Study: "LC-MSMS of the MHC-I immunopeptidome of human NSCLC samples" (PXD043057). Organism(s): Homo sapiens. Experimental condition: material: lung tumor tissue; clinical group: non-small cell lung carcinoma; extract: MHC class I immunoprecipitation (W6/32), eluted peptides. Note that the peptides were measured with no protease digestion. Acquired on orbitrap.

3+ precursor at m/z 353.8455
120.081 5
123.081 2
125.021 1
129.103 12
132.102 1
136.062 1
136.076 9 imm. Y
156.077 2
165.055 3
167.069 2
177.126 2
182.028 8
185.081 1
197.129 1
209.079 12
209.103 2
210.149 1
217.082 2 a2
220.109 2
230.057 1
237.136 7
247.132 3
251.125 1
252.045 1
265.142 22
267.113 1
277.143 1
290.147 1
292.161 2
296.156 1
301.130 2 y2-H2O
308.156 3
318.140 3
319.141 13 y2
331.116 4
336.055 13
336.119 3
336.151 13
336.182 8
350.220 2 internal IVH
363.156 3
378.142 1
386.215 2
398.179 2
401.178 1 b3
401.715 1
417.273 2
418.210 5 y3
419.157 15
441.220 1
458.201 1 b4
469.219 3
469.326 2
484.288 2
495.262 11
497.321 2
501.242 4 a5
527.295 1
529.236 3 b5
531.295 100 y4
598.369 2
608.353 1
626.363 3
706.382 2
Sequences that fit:
1) DERGAIVHY (prob. 99%)
PTMs: none; Monoisotopic mass: 1058.5145 Da; Error: +0.2 ppm; Share of listed intensity explained: 41%; Cleavages seen: 5 of 8; Order not fixed by the main ion series: D1-R3, H8-Y9